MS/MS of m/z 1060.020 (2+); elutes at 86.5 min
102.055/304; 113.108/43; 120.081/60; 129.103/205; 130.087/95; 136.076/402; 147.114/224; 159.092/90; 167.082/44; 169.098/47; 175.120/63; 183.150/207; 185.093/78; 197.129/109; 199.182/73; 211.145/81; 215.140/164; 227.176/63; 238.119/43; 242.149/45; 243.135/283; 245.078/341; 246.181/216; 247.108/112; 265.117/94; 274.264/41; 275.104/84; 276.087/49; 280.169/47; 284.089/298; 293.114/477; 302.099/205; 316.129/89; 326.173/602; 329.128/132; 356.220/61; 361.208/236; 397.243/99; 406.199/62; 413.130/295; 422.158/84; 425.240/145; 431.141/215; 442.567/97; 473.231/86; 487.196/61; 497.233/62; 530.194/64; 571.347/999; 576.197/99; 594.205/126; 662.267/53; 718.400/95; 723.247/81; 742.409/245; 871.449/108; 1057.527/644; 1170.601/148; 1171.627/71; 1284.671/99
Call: EGDEYEILIWEGNPIDVK [99%]
Molecular formula: C96H143N21O33 | Monoisotopic mass: 2118.0157 Da | Backbone bonds with an ion: 12 of 17 | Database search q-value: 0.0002 | From protein: Elongation factor P (efp, A0AA87NMJ5) | Protein positions: 107-124 | Precursor neutral mass: 2118.025 Da
Peak annotations:
y1 147.114
y2 246.181
y3 361.208
y5 571.347
y7 742.409
y8 871.449
y9 1057.527
y10 1170.601
b3 302.099
b4 431.141
b5 594.205
b6 723.247
y1-H2O 129.103
y1-NH3 130.087
b3-H2O 284.089
b4-H2O 413.130
b5-H2O 576.197
a1 102.055
internal-PI-CO 183.150
internal-IL-CO 199.182
internal-PI 211.145
internal-EI-CO 215.140
internal-IL 227.176
internal-EI 243.135
internal-DE 245.078
internal-EY-CO 265.117
internal-EY-H2O 275.104
internal-EY 293.114
internal-WE 316.129
internal-PID 326.173
internal-EIL 356.220
internal-YEI 406.199
internal-EYE 422.158
internal-PIDV 425.240
internal-WEGN 487.196
Y immonium 136.076
W immonium 159.092

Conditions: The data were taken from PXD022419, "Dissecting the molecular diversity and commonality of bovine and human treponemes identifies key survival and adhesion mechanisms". Conditions of this sample: organism: Treponema sp. T19; material: cell pellet. Proteolysis was carried out with trypsin. The peptides were measured on Q Exactive.